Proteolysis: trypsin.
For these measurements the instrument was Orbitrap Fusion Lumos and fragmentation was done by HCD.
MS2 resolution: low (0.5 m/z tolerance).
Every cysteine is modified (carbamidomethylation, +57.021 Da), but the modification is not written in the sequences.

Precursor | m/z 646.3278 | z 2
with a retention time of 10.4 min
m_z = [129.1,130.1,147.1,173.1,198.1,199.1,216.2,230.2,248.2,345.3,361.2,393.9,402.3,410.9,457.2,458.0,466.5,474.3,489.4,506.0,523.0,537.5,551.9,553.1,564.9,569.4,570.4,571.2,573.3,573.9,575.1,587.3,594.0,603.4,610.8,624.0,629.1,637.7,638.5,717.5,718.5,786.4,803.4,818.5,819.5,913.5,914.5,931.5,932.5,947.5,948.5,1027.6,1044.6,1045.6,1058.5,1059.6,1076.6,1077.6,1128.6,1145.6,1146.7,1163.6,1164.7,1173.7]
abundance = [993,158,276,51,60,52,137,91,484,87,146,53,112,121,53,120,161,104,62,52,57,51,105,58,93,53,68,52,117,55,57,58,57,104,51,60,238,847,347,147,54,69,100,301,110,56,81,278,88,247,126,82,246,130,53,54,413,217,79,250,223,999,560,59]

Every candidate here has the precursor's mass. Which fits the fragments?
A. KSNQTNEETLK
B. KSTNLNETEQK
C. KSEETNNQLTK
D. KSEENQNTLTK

Answer: C

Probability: 99%
Assigned peaks: 1163.6 is y10, 129.1 is y1-H2O, 637.7 is parent-H2O++, 1164.7 is y10 iso1, 248.2 is y2, 1076.6 is y9, 818.5 is y7, 931.5 is b8, 147.1 is y1, 1145.6 is b10, 947.5 is y8, 1044.6 is b9, 1146.7 is b10 iso1, 1077.6 is y9 iso1, 466.5 is b8++, 717.5 is y6, 361.2 is y3, 216.2 is b2, 1045.6 is b9 iso1, 948.5 is y8 iso1, 402.3 is b7++, 819.5 is y7 iso1, 474.3 is b4, 603.4 is y5, 803.4 is b7, 230.2 is y2-H2O, 932.5 is b8 iso1, 345.3 is b3, 1027.6 is b9-NH3, 914.5 is b8-NH3, 1128.6 is b10-NH3, 786.4 is b7-NH3, 489.4 is y4, 198.1 is b2-H2O, 913.5 is b8-H2O, 718.5 is y6 iso1, 1059.6 is y9-NH3, 457.2 is b4-NH3, 1058.5 is y9-H2O